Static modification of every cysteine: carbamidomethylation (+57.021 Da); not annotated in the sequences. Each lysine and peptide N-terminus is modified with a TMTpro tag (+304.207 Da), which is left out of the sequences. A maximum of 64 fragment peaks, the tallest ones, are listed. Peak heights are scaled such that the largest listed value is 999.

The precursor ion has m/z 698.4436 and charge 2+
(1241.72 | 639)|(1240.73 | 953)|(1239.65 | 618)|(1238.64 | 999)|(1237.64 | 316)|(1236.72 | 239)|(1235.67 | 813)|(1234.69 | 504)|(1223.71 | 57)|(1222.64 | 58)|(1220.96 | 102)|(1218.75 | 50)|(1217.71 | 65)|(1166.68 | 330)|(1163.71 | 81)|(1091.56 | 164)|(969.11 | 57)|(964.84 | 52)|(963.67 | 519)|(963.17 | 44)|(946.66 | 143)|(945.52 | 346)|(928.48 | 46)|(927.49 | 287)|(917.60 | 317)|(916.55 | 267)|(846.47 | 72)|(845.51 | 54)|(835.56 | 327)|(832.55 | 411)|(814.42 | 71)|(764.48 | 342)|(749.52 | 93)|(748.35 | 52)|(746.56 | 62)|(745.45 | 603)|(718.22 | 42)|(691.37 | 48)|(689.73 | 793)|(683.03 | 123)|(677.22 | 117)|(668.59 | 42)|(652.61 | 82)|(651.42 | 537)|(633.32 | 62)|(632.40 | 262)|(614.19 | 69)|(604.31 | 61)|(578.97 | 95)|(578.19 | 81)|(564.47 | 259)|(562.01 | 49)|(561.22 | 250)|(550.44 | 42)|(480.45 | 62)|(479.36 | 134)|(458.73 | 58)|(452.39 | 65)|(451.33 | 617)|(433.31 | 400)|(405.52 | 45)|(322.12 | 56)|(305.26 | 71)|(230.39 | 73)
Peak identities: 451.33 y1 +K, 564.47 y2 +L, 651.42 y3 +S, 764.48 y4 +L, 835.56 y5 +A, 963.67 y6 +Q, 433.31 b1 +Q, 561.22 b2 +Q, 632.40 b3 +A, 745.45 b4 +L, 832.55 b5 +S, 945.52 b6 +L, 814.42 b5-H2O, 927.49 b6-H2O, 604.31 a3, 689.73 precursor-H2O^2, 452.39 y1 iso1, 633.32 b3 iso1, 652.61 y3 iso1, 946.66 b6 iso1, 964.84 y6 iso1
Top hit: QQALSLK
Posterior probability: 0.99
PTMs: only the fixed ones
Precursor error: -1.1 ppm
Neutral mass: 1394.873 Da

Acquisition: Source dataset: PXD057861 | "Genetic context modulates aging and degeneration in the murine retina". The specimen is from Mus musculus. Recorded for this sample: material: retina; mixed conditions: nine mouse strains at 4, 12 and 18 months, both sexes, plus pooled carrier channel. The digesting enzyme was trypsin. The instrument was Orbitrap Eclipse, and the fragmentation method was CID. Fragments were measured at unit resolution, so match them within 0.5 m/z.